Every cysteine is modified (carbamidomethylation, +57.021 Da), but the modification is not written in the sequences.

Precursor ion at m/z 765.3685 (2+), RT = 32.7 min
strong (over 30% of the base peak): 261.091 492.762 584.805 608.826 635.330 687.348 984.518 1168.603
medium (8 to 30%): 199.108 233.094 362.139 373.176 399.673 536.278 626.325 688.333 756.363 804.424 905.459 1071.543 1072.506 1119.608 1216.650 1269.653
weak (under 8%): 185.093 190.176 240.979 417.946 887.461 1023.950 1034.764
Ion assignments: y5+ = 687.348, y7+ = 887.461, y8+ = 984.518, y8++ = 492.762, y9+ = 1071.543, y9++ = 536.278, y10+ = 1168.603, y10++ = 584.805, y11+ = 1269.653, y11++ = 635.330, b2+ = 261.091, b3+ = 362.139, y11-H2O++ = 626.325, a2+ = 233.094, p-H2O++ = 756.363, int PS = 185.093, int TP = 199.108
Rank 1: METPSPSLPWQEK
ID confidence: firm, 99%
Intensity explained: 76%; Protein's organism: Ferrimicrobium acidiphilum; Residues the ladder does not order: M1-E2, S7-L8, P9-K13

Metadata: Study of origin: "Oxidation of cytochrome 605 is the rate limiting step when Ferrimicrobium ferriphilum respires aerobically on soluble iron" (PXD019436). Species: Ferrimicrobium acidiphilum DSM 19497. Experimental condition: strain: DSM 19497; material: cells. enzyme=trypsin. How were the spectra acquired? On Orbitrap Fusion, using HCD.